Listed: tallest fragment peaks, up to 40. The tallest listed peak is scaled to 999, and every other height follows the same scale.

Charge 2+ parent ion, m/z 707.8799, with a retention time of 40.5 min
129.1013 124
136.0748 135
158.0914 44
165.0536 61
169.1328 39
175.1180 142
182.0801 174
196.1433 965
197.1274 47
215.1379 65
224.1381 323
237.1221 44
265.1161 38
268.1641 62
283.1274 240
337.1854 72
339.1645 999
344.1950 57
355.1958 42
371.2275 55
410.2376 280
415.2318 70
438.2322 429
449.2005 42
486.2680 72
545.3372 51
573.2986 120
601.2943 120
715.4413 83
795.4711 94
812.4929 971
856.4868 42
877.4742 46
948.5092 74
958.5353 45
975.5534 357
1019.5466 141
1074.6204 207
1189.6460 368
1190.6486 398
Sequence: IKEYPVFAALTY, 0.90
Modifications: none
Theoretical neutral mass: 1413.7544 Da
Precursor mass error: -6.5 ppm
Protein: Adenine phosphoribosyltransferase (apt, A5FFL9)
Precursor neutral mass: 1413.745 Da
Order not fixed by the main ion series: I1-E3, Y4-F7
Fragment assignments:
129.1013 124 none
136.0748 135 Imm-Y
158.0914 44 none
165.0536 61 none
169.1328 39 none
175.1180 142 none
182.0801 174 y1
196.1433 965 none
197.1274 47 none
215.1379 65 none
224.1381 323 none
237.1221 44 none
265.1161 38 y2-H2O
268.1641 62 none
283.1274 240 y2
337.1854 72 none
339.1645 999 none
344.1950 57 none
355.1958 42 none
371.2275 55 b3
410.2376 280 none
415.2318 70 none
438.2322 429 none
449.2005 42 none
486.2680 72 none
545.3372 51 none
573.2986 120 none
601.2943 120 none
715.4413 83 none
795.4711 94 none
812.4929 971 none
856.4868 42 none
877.4742 46 b7
948.5092 74 b8
958.5353 45 none
975.5534 357 none
1019.5466 141 b9
1074.6204 207 none
1189.6460 368 none
1190.6486 398 none

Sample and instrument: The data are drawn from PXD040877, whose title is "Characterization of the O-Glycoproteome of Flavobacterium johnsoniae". The sample under study is from Flavobacterium johnsoniae UW101. Protein digestion was performed with trypsin. Spectra were acquired on Orbitrap Fusion Lumos.